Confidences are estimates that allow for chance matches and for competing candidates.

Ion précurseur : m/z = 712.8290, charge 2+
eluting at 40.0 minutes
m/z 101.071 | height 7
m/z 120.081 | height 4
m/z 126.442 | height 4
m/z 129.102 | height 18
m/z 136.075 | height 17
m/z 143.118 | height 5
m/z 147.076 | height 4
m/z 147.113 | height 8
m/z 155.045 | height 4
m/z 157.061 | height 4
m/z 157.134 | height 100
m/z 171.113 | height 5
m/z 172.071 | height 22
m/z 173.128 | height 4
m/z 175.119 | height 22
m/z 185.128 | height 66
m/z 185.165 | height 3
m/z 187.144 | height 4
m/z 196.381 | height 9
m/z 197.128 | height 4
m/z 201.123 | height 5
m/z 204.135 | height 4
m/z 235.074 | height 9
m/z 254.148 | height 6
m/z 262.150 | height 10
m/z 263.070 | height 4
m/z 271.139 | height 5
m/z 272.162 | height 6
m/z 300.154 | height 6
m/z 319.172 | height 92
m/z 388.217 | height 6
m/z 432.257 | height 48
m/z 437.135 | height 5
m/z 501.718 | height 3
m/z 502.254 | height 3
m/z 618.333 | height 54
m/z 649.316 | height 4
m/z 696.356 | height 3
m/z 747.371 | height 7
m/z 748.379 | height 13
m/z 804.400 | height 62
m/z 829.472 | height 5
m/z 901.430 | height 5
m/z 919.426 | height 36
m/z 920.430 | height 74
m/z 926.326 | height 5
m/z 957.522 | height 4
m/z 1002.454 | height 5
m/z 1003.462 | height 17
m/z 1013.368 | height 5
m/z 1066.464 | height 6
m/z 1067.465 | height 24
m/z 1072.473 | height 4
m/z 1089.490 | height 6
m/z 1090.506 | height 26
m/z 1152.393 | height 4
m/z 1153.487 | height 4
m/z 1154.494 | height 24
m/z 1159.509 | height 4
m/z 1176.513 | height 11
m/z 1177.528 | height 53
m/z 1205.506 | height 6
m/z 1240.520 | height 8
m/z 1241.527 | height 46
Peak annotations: y1 +R = 175.119, y2 +S = 262.150, y3 +G = 319.172, y4 +L = 432.257, y5 +W = 618.333, y6 +E = 747.371, y7 +G = 804.400, y8 +D = 919.426, y9 +M(+15.99) = 1066.464, y10 +S = 1153.487, y11 +S = 1240.520, b2 +AL = 185.128, b3 +S = 272.162, y10-CH4SO = 1089.490, b3-H2O = 254.148, a2 = 157.134, int. LG-CO = 143.118, int. LG = 171.113, int. LS-CO = 173.128, int. LS = 201.123, int. SM(+15.99) = 235.074, int. M(+15.99)D = 263.070, int. SSM(+15.99)D = 437.135
Peptide call: ALSSM(+15.99)DGEWLGSR - 0.99
Modifications: oxidation on M5; Molecular formula: C59H93N17O22S; Intensity explained: 54%; Bonds covered: 11 of 12; Protein match: RRM domain-containing protein (SMACR_02147, A0A8S8ZV21); Position in protein: 253-265; Species: Sordaria macrospora; Neutral mass: 1423.643 Da

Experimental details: Source species: Sordaria macrospora. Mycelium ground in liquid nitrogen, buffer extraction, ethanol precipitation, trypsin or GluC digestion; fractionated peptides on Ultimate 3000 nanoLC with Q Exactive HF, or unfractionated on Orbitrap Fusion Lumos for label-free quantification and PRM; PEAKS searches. Sample conditions: strain: R19027 (wild type); genotype: wild type; genome: PRJNA391581; material: mycelium; time: 7 days; medium: BMM liquid medium; method: trypsin digestion, pH 8. Digestion protease: trypsin.